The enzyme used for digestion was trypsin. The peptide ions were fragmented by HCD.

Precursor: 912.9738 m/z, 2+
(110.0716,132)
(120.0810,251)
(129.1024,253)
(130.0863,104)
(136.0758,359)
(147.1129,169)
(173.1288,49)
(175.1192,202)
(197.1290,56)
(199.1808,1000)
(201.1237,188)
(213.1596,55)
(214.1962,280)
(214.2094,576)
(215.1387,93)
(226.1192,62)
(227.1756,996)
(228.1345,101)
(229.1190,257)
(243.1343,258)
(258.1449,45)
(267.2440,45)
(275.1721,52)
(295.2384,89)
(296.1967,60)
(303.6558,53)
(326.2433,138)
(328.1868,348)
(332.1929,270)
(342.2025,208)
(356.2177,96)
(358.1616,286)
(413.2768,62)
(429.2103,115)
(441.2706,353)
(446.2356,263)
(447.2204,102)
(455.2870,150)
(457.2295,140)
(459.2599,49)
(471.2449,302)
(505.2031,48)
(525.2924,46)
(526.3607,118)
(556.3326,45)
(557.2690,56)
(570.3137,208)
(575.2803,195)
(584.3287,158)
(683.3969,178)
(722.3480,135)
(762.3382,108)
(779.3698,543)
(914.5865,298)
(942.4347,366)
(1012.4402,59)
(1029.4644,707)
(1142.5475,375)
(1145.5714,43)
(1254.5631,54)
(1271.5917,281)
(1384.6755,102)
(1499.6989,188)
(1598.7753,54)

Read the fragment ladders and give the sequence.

The precursor has m/z 912.9738 and charge 2+, which gives a neutral mass of 1823.933 Da.

y ladder (C-terminus first), start = water + proton (19.018):
y1 147.1129: +128.0951 = K
y2 275.1721: +128.0592 = Q
y3 332.1929: +57.0208 = G
y4 446.2356: +114.0427 = N
y5 575.2803: +129.0447 = E
y6 722.3480: +147.0677 = F
y7 779.3698: +57.0218 = G
y8 942.4347: +163.0649 = Y
y9 1029.4644: +87.0297 = S
y10 1142.5475: +113.0831 = L/I
y11 1271.5917: +129.0442 = E
y12 1384.6755: +113.0838 = L/I
y13 1499.6989: +115.0234 = D
y14 1598.7753: +99.0764 = V
From the end of the y ladder to the whole peptide (MH+): 226.17 = possibly L/I + L/I

We read the b series from the N-terminus, starting from a proton (1.007):
b2 227.1756: +226.1683 = possibly L/I + L/I
b3 326.2433: +99.0677 = V
b4 441.2706: +115.0273 = D
b6 683.3969: +242.1263 = a gap consistent with E + L/I, or K + N

These singly charged ions give only part of the sequence: [gap 226.1683]VDLELSYGFENGQK. Leu and Ile weigh the same, so both are written L.

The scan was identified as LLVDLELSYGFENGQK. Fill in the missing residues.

226.1683: LL, 226.168 by calculation
The whole peptide comes to 1823.931 Da, against 1823.933 measured.

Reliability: confident, 99%
Fragment matches:
120.0810,imm. F
129.1024,y_1-H2O
130.0863,y_1-NH3
136.0758,imm. Y
147.1129,y_1
173.1288,internal-LS-CO
199.1808,a_2
201.1237,internal-LS
213.1596,internal-LV
215.1387,internal-LE-CO
227.1756,b_2
229.1190,internal-DL
243.1343,internal-LE
258.1449,y_2-NH3
275.1721,y_2
326.2433,b_3
328.1868,internal-LVD
332.1929,y_3
356.2177,internal-LEL
358.1616,internal-DLE
413.2768,a_4
429.2103,y_4-NH3
441.2706,b_4
446.2356,y_4
457.2295,internal-VDLE
471.2449,internal-DLEL
557.2690,y_5-H2O
575.2803,y_5
683.3969,b_6
722.3480,y_6
762.3382,y_7-NH3
779.3698,y_7
942.4347,y_8
1012.4402,y_9-NH3
1029.4644,y_9
1142.5475,y_10
1254.5631,y_11-NH3
1271.5917,y_11
1384.6755,y_12
1499.6989,y_13
1598.7753,y_14